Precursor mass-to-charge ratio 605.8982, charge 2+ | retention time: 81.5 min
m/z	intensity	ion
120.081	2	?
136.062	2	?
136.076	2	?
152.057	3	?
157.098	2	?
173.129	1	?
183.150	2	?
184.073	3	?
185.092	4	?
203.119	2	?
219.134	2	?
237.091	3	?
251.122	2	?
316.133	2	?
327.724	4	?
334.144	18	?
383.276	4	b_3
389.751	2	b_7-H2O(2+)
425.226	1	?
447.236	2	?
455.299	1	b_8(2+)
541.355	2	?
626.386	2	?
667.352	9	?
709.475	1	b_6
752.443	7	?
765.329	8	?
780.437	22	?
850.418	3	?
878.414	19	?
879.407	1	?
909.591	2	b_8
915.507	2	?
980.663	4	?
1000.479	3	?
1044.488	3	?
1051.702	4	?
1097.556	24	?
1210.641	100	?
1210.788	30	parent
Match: RLLPTKSLVAL, 0.90
Molecular formula: C56H103N15O14
Mass error: +0.8 ppm
Intensity explained: 13%
Backbone bonds with an ion: 3 of 10
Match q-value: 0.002
Source protein: F-box only protein 34 (FBXO34, Q9NWN3)
Species: Homo sapiens
Precursor neutral mass: 1209.782 Da

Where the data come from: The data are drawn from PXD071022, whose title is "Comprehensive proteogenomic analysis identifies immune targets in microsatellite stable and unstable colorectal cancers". The specimen is from Homo sapiens. Recorded for this sample: material: primary tumor tissue (rectum); clinical group: rectum adenocarcinoma; extract: HLA class I peptides (W6/32 immunoprecipitation). Which protease was used? None; the peptides were measured undigested. Data acquired on Orbitrap Ascend.